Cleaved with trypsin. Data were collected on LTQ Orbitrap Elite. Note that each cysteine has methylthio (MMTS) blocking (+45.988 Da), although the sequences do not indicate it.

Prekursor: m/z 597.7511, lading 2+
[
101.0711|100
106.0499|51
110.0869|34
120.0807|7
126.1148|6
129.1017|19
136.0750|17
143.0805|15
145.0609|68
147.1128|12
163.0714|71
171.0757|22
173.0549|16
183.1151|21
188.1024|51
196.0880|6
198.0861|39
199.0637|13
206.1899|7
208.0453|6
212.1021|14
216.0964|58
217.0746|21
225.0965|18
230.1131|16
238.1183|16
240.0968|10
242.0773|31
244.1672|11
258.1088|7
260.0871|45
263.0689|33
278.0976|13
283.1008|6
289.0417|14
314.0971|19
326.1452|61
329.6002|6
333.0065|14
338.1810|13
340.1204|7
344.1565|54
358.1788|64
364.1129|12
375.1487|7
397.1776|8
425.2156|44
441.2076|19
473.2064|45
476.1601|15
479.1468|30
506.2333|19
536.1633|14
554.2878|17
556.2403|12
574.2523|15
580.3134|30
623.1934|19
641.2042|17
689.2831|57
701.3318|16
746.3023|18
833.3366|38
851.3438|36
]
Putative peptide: NTQPIM(ox)DTDGS [secure, 99%]
Elemental formula: C46H75N13O22S
Monoisotopic mass: 1193.4870 Da
Precursor mass error: +0.5 ppm
Bond coverage: 8 of 10
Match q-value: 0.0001
Observed mass: 1193.488 Da
Termini: one end was not made by the enzyme
Residues the ladder does not order: N1-T2, D7-T8
Annotation: {"y1": 106.0499, "y2": 163.0714, "y3": 278.0976, "y6": 641.2042, "y8": 851.3438, "b2": 216.0964, "b3": 344.1565, "b4": 441.2076, "b5": 554.2878, "b6": 701.3318, "y2-H2O": 145.0609, "y3-H2O": 260.0871, "y5-H2O": 476.1601, "y6-H2O": 623.1934, "y8-H2O": 833.3366, "b2-H2O": 198.0861, "b3-H2O": 326.1452, "a2": 188.1024, "DG internal": 173.0549, "TQ-H2O internal": 212.1021, "TQ internal": 230.1131, "M(ox)D internal": 263.0689, "PIM(ox) internal": 358.1788, "PIM(ox)D internal": 473.2064, "M(ox)DTD internal": 479.1468, "PIM(ox)DT internal": 574.2523, "PIM(ox)DTD internal": 689.2831, "imm Q": 101.0711}